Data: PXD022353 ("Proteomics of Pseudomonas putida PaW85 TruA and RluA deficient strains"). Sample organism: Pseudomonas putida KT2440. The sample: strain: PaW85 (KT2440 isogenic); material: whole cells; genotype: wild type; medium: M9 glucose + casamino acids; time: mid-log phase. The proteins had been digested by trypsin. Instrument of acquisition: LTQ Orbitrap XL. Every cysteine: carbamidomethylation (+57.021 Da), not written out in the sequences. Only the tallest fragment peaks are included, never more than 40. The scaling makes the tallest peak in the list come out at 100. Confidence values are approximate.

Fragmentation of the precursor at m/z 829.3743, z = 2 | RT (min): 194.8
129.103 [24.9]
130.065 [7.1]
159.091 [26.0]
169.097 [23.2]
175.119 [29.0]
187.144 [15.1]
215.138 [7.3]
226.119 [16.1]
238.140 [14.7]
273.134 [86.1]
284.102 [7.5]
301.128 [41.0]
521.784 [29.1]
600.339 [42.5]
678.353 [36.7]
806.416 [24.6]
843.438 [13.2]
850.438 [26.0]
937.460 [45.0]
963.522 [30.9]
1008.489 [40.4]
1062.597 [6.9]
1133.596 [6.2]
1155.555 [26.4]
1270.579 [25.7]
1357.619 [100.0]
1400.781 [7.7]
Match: NWSDFAMQGAVFER
Confidence: very strong
Modifications: none | Formula: C74H104N20O22S | Calculated mass: 1656.7355 Da | Intensity explained: 64% | Bonds covered: 8 of 13 | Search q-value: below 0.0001 | Species: Pseudomonas putida
Fragment matches: imm W 159.091; y1 175.119; a2 273.134; b2-NH3 284.102; b2 301.128; y6 678.353; y7 806.416; y8 937.460; y9 1008.489; y10 1155.555; y11 1270.579; y12 1357.619